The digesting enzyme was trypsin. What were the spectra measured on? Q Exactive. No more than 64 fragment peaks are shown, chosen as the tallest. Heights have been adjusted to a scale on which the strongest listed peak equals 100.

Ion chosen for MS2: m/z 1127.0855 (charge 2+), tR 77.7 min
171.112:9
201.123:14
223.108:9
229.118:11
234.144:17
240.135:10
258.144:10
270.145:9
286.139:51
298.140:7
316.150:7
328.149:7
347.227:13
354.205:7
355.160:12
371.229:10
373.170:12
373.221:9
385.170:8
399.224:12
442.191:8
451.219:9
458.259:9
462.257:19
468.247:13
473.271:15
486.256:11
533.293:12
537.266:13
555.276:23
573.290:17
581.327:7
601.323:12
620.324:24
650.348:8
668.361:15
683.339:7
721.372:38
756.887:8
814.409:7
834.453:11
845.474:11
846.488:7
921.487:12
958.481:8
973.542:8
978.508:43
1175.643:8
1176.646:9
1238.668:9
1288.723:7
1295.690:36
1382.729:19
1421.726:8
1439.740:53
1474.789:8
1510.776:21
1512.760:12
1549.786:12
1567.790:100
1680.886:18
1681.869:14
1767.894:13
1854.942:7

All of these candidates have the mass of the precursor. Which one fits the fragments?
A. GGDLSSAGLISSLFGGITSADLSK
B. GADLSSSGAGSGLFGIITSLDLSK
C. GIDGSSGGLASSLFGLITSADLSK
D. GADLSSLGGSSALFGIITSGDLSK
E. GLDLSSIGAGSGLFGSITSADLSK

Option E, GLDLSSIGAGSGLFGSITSADLSK.

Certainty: confident, 99%
Identified fragments: 171.112 [b(2)], 201.123 [int(LS)], 229.118 [int(LD)], 234.144 [y(2)], 258.144 [a(3)], 286.139 [b(3)], 298.140 [int(DLS-H2O)], 316.150 [int(DLS)], 347.227 [y(3)], 371.229 [a(4)], 399.224 [b(4)], 458.259 [a(5)], 462.257 [y(4)], 468.247 [b(5)-H2O], 486.256 [b(5)], 533.293 [y(5)], 555.276 [b(6)-H2O], 573.290 [b(6)], 620.324 [y(6)], 668.361 [b(7)-H2O], 683.339 [y(14)-NH3 2+], 721.372 [y(7)], 834.453 [y(8)], 921.487 [y(9)], 958.481 [b(11)], 978.508 [y(10)], 1238.668 [y(12)], 1295.690 [y(13)], 1382.729 [y(14)], 1421.726 [y(15)-H2O], 1439.740 [y(15)], 1510.776 [y(16)], 1549.786 [y(17)-H2O], 1567.790 [y(17)], 1680.886 [y(18)], 1767.894 [y(19)], 1854.942 [y(20)]